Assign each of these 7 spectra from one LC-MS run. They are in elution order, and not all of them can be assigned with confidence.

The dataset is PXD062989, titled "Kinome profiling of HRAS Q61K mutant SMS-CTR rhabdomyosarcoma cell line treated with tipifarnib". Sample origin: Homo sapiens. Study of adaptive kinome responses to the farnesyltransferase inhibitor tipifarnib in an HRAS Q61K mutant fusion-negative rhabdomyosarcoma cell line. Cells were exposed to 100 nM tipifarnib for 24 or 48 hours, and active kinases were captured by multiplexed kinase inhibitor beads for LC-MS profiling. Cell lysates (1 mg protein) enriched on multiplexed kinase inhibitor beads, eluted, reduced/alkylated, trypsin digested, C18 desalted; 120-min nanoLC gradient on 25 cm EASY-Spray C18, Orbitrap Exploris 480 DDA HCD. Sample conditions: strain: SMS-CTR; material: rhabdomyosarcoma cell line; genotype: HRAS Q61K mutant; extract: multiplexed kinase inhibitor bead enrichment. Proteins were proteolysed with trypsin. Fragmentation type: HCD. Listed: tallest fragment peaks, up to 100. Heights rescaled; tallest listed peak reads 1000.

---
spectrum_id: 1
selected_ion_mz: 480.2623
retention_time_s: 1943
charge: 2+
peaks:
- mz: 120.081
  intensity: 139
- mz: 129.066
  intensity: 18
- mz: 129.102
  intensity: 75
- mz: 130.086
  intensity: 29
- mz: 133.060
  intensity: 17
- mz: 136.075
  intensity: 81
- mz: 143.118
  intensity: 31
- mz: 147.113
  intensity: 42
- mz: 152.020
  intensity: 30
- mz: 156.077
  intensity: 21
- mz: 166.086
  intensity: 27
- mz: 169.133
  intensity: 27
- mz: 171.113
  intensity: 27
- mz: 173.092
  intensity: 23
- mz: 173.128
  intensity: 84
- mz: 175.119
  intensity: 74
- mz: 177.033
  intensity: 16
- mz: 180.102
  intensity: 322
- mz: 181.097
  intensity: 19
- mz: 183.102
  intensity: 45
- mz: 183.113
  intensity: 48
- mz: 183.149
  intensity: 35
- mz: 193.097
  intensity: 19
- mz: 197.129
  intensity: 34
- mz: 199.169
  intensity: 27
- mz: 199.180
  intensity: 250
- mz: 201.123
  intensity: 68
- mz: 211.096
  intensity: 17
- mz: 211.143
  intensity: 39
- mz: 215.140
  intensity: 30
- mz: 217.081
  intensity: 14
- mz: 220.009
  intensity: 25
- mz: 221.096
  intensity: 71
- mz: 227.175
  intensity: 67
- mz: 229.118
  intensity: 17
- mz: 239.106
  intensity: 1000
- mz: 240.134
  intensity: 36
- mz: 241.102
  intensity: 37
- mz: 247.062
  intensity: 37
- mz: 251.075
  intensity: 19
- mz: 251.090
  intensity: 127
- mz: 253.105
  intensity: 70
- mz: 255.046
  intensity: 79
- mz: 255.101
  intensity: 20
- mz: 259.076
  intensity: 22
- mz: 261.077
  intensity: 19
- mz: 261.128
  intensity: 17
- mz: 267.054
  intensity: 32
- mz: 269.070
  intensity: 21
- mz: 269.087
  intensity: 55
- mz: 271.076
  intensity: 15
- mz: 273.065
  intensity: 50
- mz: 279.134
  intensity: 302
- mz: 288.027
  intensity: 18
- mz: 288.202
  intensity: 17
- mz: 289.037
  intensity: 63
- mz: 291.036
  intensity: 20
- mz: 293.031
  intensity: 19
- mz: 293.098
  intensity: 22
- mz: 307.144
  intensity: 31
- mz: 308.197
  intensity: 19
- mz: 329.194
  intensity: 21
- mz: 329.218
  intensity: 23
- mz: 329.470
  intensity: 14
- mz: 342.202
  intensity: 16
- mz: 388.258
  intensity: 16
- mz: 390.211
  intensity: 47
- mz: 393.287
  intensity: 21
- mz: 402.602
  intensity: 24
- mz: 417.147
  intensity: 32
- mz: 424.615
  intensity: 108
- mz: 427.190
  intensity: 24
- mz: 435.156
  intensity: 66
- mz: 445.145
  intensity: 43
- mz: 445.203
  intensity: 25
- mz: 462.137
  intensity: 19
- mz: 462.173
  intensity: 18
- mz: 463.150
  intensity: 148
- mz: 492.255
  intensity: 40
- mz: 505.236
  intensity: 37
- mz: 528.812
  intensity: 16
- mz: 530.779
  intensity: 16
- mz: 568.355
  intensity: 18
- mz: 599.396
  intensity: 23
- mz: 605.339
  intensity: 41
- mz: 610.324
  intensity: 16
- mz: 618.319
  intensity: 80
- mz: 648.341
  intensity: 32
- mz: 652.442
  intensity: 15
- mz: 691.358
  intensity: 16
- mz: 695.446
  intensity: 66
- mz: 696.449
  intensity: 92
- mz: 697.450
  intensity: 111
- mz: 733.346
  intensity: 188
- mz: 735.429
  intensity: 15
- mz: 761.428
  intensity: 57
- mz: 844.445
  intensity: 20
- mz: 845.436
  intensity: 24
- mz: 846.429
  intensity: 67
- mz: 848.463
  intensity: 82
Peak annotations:
175.119,y1
199.180,a2
227.175,b2
342.202,b3
390.211,y3
505.236,y4
618.319,y5
733.346,y6
846.429,y7
Proposed peptides: {"LLDIDNTR": 0.90}
PTMs: none
Share of listed intensity explained: 14%
Backbone bonds with an ion: 6 of 7
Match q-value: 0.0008

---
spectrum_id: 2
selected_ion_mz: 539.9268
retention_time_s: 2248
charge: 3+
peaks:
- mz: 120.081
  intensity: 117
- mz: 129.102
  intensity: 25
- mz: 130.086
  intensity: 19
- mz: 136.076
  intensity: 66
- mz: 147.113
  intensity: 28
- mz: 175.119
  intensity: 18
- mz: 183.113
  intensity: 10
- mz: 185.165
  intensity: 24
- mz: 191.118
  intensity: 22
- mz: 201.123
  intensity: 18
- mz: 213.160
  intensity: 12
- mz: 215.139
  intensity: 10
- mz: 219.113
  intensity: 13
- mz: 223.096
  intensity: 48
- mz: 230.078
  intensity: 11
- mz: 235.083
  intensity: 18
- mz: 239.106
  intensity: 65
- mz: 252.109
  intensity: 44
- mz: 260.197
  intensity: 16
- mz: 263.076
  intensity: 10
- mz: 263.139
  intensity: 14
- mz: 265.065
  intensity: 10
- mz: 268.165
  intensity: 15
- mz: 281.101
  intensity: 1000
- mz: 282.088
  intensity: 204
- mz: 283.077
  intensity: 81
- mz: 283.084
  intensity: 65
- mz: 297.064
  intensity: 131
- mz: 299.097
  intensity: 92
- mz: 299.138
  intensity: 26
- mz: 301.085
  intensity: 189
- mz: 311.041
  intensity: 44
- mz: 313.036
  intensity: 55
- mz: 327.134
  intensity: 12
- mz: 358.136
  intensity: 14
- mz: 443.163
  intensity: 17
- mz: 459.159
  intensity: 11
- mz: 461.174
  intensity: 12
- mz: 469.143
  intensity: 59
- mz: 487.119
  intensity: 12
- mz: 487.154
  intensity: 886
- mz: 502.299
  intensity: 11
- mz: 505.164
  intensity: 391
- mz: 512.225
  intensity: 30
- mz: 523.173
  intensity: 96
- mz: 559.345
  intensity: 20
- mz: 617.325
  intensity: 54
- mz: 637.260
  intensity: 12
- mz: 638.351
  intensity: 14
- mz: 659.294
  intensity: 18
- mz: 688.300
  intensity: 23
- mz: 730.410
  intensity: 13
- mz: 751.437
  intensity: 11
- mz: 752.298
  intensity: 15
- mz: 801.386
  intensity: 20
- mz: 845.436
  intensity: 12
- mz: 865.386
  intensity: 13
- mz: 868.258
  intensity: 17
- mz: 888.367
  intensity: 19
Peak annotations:
120.081,immonium F
129.102,y1-H2O
130.086,y1-NH3
136.076,immonium Y
147.113,y1
235.083,b2-NH3
252.109,b2
260.197,y2
502.299,y4
512.225,b4
617.325,y5
659.294,b5
730.410,y6
845.436,y7
888.367,b7
Proposed peptides: {"NHPYFNDLDNQIK": 0.90}
PTMs: none
Share of listed intensity explained: 11%
Backbone bonds with an ion: 9 of 12
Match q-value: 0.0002

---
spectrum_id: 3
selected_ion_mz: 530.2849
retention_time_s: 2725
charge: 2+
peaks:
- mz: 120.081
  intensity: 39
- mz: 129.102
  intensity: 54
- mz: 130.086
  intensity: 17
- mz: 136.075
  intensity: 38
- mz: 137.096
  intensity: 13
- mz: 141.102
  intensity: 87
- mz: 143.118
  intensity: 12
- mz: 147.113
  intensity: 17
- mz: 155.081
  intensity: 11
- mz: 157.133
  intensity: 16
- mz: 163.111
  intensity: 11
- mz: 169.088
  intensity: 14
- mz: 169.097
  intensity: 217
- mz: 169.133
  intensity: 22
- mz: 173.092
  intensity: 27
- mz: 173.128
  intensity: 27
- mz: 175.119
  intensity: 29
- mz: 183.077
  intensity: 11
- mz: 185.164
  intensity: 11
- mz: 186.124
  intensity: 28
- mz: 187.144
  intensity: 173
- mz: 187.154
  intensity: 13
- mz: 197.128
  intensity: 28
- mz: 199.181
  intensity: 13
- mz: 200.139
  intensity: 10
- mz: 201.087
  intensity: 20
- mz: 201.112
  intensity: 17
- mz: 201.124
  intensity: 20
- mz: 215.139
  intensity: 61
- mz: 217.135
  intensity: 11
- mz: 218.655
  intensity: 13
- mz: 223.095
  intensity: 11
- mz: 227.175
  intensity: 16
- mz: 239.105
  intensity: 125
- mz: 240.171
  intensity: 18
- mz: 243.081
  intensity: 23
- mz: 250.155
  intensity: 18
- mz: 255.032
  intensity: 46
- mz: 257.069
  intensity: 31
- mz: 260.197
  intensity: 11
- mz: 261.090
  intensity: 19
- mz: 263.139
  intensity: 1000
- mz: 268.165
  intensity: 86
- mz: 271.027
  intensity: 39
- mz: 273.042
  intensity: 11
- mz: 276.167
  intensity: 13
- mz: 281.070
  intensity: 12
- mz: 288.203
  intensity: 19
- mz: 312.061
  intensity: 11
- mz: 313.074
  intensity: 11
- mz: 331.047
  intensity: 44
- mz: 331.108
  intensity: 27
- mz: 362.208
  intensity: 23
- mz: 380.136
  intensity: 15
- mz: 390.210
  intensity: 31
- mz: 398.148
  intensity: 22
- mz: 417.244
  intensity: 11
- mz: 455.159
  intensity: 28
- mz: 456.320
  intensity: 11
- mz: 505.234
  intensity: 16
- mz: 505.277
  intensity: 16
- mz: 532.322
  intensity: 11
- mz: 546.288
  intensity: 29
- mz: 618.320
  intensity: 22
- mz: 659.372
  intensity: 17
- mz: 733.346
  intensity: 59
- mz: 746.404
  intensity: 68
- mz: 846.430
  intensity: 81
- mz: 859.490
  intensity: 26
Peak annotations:
173.092,a2
175.119,y1
183.077,b2-H2O
201.087,b2
288.203,y2
417.244,y3
546.288,y4
659.372,y5
746.404,y6
859.490,y7
Proposed peptides: {"EAISLEEIR": 0.90}
PTMs: none
Share of listed intensity explained: 8%
Backbone bonds with an ion: 7 of 8
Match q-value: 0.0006

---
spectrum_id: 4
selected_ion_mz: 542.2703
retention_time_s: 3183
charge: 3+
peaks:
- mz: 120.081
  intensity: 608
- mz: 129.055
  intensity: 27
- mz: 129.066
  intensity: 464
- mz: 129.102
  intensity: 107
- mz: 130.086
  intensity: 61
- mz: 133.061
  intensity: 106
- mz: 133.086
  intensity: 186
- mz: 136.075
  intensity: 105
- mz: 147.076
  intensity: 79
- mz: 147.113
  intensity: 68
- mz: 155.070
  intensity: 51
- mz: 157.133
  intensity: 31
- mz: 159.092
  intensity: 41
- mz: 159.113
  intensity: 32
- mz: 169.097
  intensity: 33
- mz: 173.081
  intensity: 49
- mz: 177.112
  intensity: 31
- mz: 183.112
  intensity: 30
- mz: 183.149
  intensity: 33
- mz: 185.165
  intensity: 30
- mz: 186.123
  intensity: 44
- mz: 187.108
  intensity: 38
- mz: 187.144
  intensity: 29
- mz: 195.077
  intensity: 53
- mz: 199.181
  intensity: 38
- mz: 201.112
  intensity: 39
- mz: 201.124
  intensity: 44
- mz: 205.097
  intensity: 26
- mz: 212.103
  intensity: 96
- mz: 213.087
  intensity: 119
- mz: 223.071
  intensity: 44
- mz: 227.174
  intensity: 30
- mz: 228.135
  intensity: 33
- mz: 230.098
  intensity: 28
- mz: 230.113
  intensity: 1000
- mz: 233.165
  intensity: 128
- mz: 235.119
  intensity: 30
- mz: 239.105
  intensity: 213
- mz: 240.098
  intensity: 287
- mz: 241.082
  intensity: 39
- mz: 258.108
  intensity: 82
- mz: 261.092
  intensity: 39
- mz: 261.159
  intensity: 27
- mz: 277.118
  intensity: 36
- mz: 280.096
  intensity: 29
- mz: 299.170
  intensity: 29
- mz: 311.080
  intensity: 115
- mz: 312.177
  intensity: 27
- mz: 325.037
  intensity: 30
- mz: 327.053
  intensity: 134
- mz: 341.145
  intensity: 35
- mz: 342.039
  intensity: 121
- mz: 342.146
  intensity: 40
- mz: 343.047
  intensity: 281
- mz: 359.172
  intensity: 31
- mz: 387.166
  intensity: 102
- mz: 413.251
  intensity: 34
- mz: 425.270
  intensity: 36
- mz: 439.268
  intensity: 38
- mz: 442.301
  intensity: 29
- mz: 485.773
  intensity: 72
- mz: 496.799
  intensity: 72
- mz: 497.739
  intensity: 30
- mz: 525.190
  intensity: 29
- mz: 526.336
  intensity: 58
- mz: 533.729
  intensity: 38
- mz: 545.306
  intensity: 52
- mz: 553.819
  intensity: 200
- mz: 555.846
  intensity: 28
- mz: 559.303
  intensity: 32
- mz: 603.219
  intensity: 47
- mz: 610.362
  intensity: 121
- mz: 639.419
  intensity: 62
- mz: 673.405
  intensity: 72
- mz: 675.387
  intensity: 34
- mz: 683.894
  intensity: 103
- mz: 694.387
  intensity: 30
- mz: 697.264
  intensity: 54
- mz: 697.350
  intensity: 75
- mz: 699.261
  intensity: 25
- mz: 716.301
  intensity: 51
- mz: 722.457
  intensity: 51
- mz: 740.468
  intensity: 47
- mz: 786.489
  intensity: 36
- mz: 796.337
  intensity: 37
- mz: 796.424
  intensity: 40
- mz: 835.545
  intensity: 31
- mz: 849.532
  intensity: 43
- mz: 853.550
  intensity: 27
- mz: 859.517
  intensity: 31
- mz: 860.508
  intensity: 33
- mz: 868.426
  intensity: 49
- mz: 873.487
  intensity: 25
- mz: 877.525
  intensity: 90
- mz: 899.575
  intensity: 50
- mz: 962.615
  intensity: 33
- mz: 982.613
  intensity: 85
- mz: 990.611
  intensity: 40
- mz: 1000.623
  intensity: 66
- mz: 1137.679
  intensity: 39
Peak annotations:
133.061,y1
201.124,a2
280.096,y2
603.219,y5
697.350,b6
716.301,y6
796.424,b7
Proposed peptides: {"DLKPENVLLDAHM[Oxidation]N": 0.45, "none of these": 0.55}

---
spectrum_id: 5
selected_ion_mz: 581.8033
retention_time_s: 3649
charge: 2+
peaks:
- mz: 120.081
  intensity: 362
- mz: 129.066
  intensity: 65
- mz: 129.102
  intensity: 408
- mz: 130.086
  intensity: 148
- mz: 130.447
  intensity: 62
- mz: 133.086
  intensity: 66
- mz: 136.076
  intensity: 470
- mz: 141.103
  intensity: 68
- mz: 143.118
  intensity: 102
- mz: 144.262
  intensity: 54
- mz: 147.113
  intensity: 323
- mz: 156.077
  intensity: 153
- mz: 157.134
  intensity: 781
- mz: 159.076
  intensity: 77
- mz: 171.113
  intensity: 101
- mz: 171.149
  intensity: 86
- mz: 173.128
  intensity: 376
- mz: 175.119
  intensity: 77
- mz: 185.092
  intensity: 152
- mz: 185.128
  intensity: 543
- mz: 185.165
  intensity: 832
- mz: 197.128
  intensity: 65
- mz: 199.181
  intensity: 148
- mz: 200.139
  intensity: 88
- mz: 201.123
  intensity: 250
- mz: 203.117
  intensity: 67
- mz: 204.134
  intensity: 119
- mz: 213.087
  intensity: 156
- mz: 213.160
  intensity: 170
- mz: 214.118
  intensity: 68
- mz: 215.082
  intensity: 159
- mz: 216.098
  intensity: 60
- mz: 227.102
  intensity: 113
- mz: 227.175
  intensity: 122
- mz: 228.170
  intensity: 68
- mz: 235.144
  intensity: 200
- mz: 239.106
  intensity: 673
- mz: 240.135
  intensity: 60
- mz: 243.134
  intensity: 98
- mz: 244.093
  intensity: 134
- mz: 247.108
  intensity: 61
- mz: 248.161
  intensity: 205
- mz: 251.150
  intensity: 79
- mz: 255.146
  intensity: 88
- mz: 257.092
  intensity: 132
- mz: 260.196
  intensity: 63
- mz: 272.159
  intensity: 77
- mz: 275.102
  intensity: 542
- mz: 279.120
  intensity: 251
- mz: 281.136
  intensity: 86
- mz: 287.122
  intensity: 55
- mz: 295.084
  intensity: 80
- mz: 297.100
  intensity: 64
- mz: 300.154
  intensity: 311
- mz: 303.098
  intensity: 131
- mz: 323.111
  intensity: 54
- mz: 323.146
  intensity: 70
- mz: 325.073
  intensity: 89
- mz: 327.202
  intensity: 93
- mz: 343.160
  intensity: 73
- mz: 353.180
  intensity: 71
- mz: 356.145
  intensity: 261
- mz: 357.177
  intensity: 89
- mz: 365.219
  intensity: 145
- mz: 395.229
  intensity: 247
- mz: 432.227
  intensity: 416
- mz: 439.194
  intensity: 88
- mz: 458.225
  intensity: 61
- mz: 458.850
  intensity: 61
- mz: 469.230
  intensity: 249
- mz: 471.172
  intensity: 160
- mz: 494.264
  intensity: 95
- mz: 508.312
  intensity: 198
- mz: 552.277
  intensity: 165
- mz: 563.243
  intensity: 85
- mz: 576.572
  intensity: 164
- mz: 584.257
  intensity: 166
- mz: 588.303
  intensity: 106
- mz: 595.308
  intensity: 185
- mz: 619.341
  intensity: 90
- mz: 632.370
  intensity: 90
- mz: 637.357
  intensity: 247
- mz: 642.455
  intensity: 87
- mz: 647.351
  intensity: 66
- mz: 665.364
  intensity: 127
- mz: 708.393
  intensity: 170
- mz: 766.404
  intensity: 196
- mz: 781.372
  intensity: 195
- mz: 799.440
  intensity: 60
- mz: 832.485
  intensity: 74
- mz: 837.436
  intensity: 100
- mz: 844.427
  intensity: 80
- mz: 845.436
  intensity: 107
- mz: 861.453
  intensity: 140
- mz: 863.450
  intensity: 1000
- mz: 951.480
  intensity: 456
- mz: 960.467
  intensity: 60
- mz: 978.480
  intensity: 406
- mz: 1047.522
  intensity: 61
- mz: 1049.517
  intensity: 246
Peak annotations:
120.081,immonium F
129.102,y1-H2O
130.086,y1-NH3
147.113,y1
157.134,a2
185.128,b2
248.161,y2
272.159,a3
300.154,b3
356.145,internal PEE
395.229,y3
432.227,y7 2+
469.230,internal PEEL
471.172,internal DPEE
508.312,y4
619.341,y5-H2O
637.357,y5
766.404,y6
845.436,y7-H2O
863.450,y7
960.467,y8-H2O
978.480,y8
1049.517,y9
Proposed peptides: {"IADPEELFTK": 0.99}
PTMs: none
Share of listed intensity explained: 40%
Backbone bonds with an ion: 9 of 9
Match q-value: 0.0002

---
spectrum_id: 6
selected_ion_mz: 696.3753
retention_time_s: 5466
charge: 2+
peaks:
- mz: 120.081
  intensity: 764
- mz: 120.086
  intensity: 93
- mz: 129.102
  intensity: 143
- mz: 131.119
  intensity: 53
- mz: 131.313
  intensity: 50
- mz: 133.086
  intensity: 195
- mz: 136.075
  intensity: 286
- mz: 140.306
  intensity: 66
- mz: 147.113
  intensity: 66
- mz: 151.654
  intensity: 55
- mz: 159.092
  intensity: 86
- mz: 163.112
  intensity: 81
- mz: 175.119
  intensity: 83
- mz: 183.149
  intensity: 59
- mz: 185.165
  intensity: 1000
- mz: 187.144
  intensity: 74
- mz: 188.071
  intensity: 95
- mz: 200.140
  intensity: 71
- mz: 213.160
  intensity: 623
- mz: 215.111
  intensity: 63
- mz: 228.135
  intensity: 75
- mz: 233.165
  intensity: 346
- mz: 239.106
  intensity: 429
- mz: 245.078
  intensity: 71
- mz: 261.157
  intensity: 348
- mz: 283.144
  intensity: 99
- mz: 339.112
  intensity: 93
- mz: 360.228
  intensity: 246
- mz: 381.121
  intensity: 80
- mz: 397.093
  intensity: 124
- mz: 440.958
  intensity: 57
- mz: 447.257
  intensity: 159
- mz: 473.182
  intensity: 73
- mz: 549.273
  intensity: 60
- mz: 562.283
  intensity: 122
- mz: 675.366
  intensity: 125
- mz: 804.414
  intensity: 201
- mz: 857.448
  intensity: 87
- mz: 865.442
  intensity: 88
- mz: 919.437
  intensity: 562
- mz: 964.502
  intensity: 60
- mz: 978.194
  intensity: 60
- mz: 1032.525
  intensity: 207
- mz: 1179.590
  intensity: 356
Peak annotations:
120.081,immonium F
129.102,y1-H2O
147.113,y1
185.165,a2
213.160,b2
245.078,internal DE
261.157,y3
360.228,b3
447.257,y5
562.283,y6
675.366,y7
804.414,y8
919.437,y9
1032.525,b9
1179.590,y11
Proposed peptides: {"VIFIDELDSVGGK": 0.99}
PTMs: none
Share of listed intensity explained: 61%
Backbone bonds with an ion: 10 of 12
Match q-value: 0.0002

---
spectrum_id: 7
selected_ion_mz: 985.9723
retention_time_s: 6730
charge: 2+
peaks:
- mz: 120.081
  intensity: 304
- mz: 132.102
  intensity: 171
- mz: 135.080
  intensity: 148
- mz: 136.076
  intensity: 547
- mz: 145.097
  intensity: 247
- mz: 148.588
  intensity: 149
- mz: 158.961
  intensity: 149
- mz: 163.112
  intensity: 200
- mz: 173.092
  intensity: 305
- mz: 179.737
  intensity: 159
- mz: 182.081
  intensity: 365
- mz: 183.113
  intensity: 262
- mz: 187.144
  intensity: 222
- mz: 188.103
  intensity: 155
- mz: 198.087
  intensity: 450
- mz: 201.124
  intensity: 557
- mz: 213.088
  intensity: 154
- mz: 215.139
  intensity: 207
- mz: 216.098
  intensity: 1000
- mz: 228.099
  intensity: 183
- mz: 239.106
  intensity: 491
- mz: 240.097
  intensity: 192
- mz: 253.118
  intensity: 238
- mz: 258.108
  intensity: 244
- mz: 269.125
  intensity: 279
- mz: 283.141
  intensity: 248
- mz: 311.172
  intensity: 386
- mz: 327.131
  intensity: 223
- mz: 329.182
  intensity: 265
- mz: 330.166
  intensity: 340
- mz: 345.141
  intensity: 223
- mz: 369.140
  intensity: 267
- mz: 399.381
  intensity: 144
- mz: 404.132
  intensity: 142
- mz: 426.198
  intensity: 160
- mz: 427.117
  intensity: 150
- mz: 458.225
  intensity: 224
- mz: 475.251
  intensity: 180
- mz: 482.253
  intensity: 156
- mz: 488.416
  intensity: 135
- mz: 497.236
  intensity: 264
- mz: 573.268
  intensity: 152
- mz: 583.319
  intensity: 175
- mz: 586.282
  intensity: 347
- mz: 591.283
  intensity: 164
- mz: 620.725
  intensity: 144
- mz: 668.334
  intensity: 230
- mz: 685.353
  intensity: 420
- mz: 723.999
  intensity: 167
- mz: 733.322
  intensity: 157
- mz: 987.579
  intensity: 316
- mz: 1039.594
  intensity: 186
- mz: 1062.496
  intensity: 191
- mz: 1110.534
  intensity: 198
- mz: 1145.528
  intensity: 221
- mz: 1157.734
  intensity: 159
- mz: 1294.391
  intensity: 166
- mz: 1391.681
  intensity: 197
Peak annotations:
120.081,immonium F
136.076,immonium Y
182.081,y1
183.113,b2-H2O
201.124,b2
253.118,y2
311.172,b3-H2O
327.131,internal SQE-H2O
329.182,b3
330.166,internal TLD
345.141,internal SQE
458.225,b4
586.282,b5
685.353,b6
Proposed peptides: {"LSQEQVDNFTLDINTAY": 0.90}
PTMs: none
Share of listed intensity explained: 32%
Backbone bonds with an ion: 7 of 16
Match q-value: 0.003